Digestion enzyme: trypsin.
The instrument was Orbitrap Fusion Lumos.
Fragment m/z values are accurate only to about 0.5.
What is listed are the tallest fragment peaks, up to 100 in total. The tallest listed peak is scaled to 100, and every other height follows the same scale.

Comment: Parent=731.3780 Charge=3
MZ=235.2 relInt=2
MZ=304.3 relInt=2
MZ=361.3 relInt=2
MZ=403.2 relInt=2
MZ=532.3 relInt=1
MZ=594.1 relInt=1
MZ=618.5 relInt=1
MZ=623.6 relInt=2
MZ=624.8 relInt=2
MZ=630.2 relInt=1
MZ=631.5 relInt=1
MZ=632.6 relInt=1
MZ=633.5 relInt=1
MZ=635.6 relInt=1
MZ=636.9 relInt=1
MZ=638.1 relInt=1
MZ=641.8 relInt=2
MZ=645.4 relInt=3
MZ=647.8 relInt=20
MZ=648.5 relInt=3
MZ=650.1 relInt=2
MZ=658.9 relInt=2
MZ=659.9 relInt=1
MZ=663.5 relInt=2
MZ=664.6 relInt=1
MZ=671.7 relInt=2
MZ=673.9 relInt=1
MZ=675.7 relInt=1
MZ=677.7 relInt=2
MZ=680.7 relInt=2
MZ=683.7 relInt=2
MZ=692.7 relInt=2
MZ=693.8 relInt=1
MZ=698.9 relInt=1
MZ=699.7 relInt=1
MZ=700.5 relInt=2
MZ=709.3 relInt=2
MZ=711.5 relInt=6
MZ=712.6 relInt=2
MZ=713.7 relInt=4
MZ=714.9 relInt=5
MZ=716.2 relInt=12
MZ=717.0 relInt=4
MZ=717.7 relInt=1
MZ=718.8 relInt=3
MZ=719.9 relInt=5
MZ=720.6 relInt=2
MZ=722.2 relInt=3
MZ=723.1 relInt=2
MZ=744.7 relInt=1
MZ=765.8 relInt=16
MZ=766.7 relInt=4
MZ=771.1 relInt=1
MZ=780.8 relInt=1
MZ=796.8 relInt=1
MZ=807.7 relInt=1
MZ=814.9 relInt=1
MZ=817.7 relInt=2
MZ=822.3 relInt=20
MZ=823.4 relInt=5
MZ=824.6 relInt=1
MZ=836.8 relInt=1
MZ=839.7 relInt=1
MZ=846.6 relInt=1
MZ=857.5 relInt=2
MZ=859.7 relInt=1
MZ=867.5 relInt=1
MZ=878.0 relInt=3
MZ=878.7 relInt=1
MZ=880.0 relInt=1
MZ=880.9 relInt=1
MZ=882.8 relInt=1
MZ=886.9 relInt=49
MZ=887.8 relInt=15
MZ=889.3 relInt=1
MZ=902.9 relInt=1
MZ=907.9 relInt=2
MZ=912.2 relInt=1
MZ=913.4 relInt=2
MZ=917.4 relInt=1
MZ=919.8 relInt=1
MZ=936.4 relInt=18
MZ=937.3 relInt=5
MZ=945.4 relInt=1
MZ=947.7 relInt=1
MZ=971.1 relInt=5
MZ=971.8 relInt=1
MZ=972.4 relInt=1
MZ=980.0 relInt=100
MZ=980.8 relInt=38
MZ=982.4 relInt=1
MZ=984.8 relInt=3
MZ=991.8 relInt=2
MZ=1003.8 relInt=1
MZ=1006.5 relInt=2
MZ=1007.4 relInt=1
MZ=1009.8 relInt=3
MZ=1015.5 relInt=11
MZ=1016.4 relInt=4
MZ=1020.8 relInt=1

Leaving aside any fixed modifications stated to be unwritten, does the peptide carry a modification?
Nope.

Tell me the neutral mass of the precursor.
The expression (m/z − 1.00728) × 3 evaluates to 2191.112 Da.

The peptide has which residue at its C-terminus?
R, that is, arginine.

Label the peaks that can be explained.
403.2 -> b4-H2O | 645.4 -> b6-H2O | 647.8 -> y16-H2O+++ or y16-NH3+++ | 663.5 -> b6 | 716.2 -> y11++ or y5-NH3 | 765.8 -> y12++ | 822.3 -> y13++ | 886.9 -> y14++ | 936.4 -> y15++ | 980.0 -> y16++ | 1009.8 -> b17++ | 1015.5 -> y17++

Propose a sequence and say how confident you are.
YASVELVDEVIQIDKEWR (0.99)

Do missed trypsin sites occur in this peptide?
Count: 1. Location: after K15.

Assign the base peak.
m/z 980.0 is labelled y16++, which refers to the last 16 residues (SVELVDEVIQIDKEWR), charge 2+.

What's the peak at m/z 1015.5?
m/z 1015.5 corresponds to y17++, i.e. the last 17 residues (ASVELVDEVIQIDKEWR), charge 2+.

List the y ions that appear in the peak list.
y12, y13, y14, y15, y16 and y17.